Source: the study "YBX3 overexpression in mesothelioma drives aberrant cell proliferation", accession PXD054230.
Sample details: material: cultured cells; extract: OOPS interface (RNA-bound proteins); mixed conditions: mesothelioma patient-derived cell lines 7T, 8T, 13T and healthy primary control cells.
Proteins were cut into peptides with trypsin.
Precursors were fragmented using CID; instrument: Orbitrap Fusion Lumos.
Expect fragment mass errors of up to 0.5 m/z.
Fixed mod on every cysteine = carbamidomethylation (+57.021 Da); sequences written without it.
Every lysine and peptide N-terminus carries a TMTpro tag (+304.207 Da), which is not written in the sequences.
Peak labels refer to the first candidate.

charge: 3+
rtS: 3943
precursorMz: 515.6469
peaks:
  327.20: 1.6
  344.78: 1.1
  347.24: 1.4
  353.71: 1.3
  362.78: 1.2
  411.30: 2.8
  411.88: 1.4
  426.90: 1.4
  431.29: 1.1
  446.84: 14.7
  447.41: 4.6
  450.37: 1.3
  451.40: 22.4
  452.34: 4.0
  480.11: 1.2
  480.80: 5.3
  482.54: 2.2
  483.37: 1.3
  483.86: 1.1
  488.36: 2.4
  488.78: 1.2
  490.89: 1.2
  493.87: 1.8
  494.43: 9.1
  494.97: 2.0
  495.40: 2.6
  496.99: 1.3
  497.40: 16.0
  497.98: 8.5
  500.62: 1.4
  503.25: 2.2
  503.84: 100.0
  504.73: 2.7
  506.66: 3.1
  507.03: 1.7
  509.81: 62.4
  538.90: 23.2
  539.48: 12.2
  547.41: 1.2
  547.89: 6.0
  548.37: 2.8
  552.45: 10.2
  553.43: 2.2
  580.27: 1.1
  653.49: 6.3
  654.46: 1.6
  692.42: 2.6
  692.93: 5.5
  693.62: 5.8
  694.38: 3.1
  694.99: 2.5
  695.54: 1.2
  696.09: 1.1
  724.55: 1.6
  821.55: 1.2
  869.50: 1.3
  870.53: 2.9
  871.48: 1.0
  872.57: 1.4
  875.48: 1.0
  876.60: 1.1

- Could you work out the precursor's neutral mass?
  1543.919 Da, i.e. (m/z − 1.00728) × 3.

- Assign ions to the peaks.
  {"y_1": 451.40, "y_2": 552.45, "y_3": 653.49, "b_3": 693.62, "b_4++": 411.30, "b_5++": 446.84, "b_6++": 497.40, "b_6-H2O++": 488.36, "prec-H2O+++": 509.81, "y_2 M+1": 553.43, "y_3 M+1": 654.46}

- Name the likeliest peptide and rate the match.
  FQLQATTK
Confidence in the match: 0.99

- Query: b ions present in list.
  b3, b4, b5 and b6.